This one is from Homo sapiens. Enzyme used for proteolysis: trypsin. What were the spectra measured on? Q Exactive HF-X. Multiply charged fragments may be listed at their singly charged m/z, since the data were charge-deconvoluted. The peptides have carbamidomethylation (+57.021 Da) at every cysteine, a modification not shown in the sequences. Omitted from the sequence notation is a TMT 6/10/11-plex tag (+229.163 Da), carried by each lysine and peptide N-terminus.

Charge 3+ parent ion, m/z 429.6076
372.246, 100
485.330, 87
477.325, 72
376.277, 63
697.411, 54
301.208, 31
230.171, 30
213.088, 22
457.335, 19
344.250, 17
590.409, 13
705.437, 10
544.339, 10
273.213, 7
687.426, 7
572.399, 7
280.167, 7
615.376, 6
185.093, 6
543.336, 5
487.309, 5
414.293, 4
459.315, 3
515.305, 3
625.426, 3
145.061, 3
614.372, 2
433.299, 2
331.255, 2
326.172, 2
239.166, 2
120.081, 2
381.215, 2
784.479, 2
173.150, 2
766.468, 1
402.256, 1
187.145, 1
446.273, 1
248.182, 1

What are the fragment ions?
376.277 [y1]; 477.325 [y2]; 239.166 [y2 2+]; 590.409 [y3]; 705.437 [y4]; 301.208 [b1]; 372.246 [b2]; 485.330 [b3]; 697.411 [b5]; 459.315 [y2-H2O]; 572.399 [y3-H2O]; 687.426 [y4-H2O]; 784.479 [y5-H2O]; 273.213 [a1]; 344.250 [a2]; 457.335 [a3]; 185.093 [int. PD-CO]; 213.088 [int. PD]; 326.172 [int. LPD]; 230.171 [whole tag]

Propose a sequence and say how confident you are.
AALPDLTK [0.99]